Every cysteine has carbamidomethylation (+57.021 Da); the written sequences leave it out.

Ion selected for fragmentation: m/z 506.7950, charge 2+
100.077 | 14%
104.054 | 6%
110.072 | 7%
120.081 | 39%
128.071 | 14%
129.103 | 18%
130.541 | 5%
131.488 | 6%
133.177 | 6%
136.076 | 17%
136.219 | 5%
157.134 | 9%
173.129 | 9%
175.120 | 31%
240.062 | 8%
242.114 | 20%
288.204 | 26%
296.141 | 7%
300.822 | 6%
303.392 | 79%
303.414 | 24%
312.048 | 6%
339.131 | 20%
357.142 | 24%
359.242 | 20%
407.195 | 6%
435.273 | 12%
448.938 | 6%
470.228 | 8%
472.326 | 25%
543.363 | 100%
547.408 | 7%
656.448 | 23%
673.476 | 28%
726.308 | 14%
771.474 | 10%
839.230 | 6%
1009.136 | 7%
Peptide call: [Formyl]-VNDIALAIR
Assignment confidence: probable
Mods: formylation on the N-terminus
Calculated mass: 1011.5713 Da
Intensity explained: 50%
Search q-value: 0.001
Protein: Cytochrome c oxidase subunit 5A, mitochondrial (COX5A, Q94514)
Measured neutral mass: 1011.575 Da
Stretches of unproven order: none
Peak identities: 100.08 = a1; 128.07 = b1; 175.12 = y1; 242.11 = b2; 288.20 = y2; 339.13 = b3-H2O; 357.14 = b3; 359.24 = y3; 470.23 = b4; 472.33 = y4; 543.36 = y5; 656.45 = y6; 771.47 = y7

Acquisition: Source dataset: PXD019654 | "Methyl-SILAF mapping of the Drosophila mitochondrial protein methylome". The sample was taken from Drosophila melanogaster. Proteolysis was carried out with trypsin. Ions fragmented via HCD.